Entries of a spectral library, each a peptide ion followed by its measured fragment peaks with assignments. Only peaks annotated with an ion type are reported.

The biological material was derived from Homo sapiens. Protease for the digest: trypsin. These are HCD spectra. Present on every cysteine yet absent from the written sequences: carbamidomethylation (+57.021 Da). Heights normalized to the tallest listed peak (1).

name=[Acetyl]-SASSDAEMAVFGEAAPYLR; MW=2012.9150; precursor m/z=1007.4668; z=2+
Product m/z;I(rel);label
102.06;0.02;a1+
120.08;0.07;imm F
136.08;0.04;imm Y
175.12;0.16;y1+
183.08;0.06;b2-H2O+
201.09;0.05;b2+
260.12;0.04;a3+
270.11;0.07;b3-H2O+
272.09;0.01;int. SSD-H2O
288.12;0.15;b3+
288.20;0.04;y2+
290.10;0.03;int. SSD
316.11;0.02;int. DAE
332.13;0.01;int. AEM
357.14;0.11;b4-H2O+
361.13;0.08;int. ASSD
375.15;0.05;b4+
403.14;0.05;int. SDAE
451.27;0.02;y3+
472.17;0.18;b5-H2O+
490.18;0.21;b5+
531.29;0.04;y4-NH3+
543.20;0.05;b6-H2O+
548.32;1.00;y4+
561.21;0.42;b6+
619.35;0.32;y5+
672.25;0.07;b7-H2O+
690.26;0.55;b7+
690.39;0.19;y6+
803.28;0.04;b8-H2O+
819.43;0.11;y7+
821.30;0.27;b8+
874.32;0.05;b9-H2O+
876.45;0.48;y8+
892.33;0.40;b9+
973.38;0.02;b10-H2O+
991.40;0.12;b10+
1023.52;0.56;y9+
1122.59;0.27;y10+
1138.47;0.01;b11+
1193.63;0.19;y11+
1324.67;0.14;y12+
1453.71;0.07;y13+
1524.74;0.04;y14+
Confidence: secure, 99%

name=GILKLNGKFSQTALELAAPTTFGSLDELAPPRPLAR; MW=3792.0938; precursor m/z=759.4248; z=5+
Product m/z;I(rel);label
120.08;0.15;imm F
143.12;0.04;a2+
171.11;0.14;b2+
175.12;0.08;y1+
181.10;0.06;int. PT-H2O
199.11;0.10;int. PT
215.14;0.06;int. LE-CO
242.19;0.07;int. LK
243.13;0.11;int. LE
403.75;0.17;y7++
495.81;0.10;y9++
525.38;0.07;b5+
560.34;0.20;y10++
617.85;0.15;y11++
639.42;0.07;b6+
646.69;0.38;y18+++
647.02;0.59;y18+++ isotope
674.39;0.09;y12++
679.89;0.15;b13++
717.91;0.19;y13++
736.43;0.08;b14++
746.42;0.79;y14++
746.92;0.83;y14++ isotope
789.47;0.10;y7-NH3+
791.95;0.06;b15-H2O++
792.44;0.08;b15-NH3++
800.96;0.50;b15++
801.46;0.54;b15++ isotope
819.95;0.44;y15++
820.45;0.53;y15++ isotope
857.50;0.35;b16++
861.47;0.06;y16-H2O++
870.48;0.49;y16++
870.98;0.58;y16++ isotope
884.51;0.10;b17-NH3++
893.02;0.25;b17++
919.53;0.08;b18-H2O++
921.00;0.32;y17++
928.54;0.27;b18++
960.52;0.29;y18-H2O++
969.53;1.00;y18++
1005.05;0.10;y19++
1005.55;0.14;y19++ isotope
1040.56;0.06;y20++
Confidence: secure, 99%

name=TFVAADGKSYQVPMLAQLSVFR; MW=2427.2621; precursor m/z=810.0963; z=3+
Product m/z;I(rel);label
120.08;0.13;imm F
136.08;0.05;imm Y
143.12;0.02;int. VA-CO
171.11;0.02;int. VA
175.12;0.06;y1+
200.10;0.02;int. AQ
201.11;0.15;int. PM-CO
221.13;0.55;a2+
228.14;0.02;int. QV
229.10;0.21;int. PM
249.12;0.56;b2+
322.19;0.05;y2+
342.19;0.12;int. PML
348.19;0.19;b3+
419.23;0.06;b4+
421.26;0.05;y3+
426.27;0.03;int. LAQL
508.29;0.11;y4+
581.33;0.22;y10++
621.37;0.15;y5+
749.43;0.23;y6+
820.47;0.36;y7+
933.56;0.32;y8+
1064.60;0.12;y9+
1090.58;0.05;y20++
1161.65;1.00;y10+
1168.57;0.05;b11+
1260.72;0.09;y11+
Confidence: secure, 99%

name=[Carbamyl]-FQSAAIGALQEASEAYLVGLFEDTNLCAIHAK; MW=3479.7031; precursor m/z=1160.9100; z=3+
Product m/z;I(rel);label
101.07;0.14;imm Q
120.08;0.17;imm F
136.08;0.08;imm Y
163.09;0.10;a1+
191.08;0.09;b1+
230.11;0.07;int. SAA
242.15;0.07;int. LQ
258.11;0.05;int. QE
270.11;0.04;int. EAS-H2O
288.12;0.06;int. EAS
313.19;0.05;int. ALQ
319.14;0.40;b2+
329.14;0.07;int. QEA
355.21;0.28;y3+
358.17;0.09;int. QSAA
388.16;0.40;b3-H2O+
398.21;0.06;y7-NH3++
406.17;0.23;b3+
442.23;0.06;int. ALQE
459.20;1.00;b4-H2O+
468.29;0.07;y4+
477.21;0.62;b4+
539.33;0.09;y5+
548.24;0.91;b5+
661.33;0.15;b6+
699.36;0.15;y6+
718.35;0.10;b7+
789.39;0.05;b8+
812.44;0.07;y7+
926.49;0.06;y8+
1027.54;0.15;y9+
1142.56;0.10;y10+
1271.60;0.09;y11+
1418.67;0.14;y12+
1531.75;0.04;y13+
1588.77;0.19;y14+
1589.77;0.23;y14+ isotope
1687.85;0.05;y15+
1688.84;0.07;y15+ isotope
Confidence: secure, 99%